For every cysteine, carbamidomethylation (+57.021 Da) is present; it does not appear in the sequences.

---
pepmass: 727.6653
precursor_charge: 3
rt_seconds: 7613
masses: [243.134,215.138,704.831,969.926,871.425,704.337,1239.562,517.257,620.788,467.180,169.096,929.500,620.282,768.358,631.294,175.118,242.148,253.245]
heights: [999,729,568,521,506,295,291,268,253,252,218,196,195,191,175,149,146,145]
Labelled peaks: 169.096 -> int. AP, 175.118 -> y1, 215.138 -> a2, 243.134 -> b2, 517.257 -> y4, 620.282 -> y10^2, 620.788 -> y10^2 M+1, 631.294 -> y5, 704.337 -> y12^2, 768.358 -> y6, 969.926 -> y17^2, 1239.562 -> y10
Putative peptide: IEVDMDAPAPTSWHNPNMR 0.90
Elemental formula: C93H141N27O30S2
Matched intensity: 70%
Bond coverage: 7 of 18
Protein match: Carbamoyl phosphate synthase arginine-specific large chain (THAPSDRAFT_40323, B8BZG0)
Position in protein: 153-171
Stretches of unproven order: I1-E2, V3-A7, P8-A9, P10-W13, P16-M18

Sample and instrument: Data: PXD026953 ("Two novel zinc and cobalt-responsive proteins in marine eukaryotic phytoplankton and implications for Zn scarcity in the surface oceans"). Sample details: organism: Thalassiosira pseudonana; strain: CCMP1335; material: whole cells; treatment: zinc added (no cobalt); time: log phase; medium: EDTA-buffered trace metal seawater medium. Enzyme used for proteolysis: trypsin. Data were collected on Q Exactive.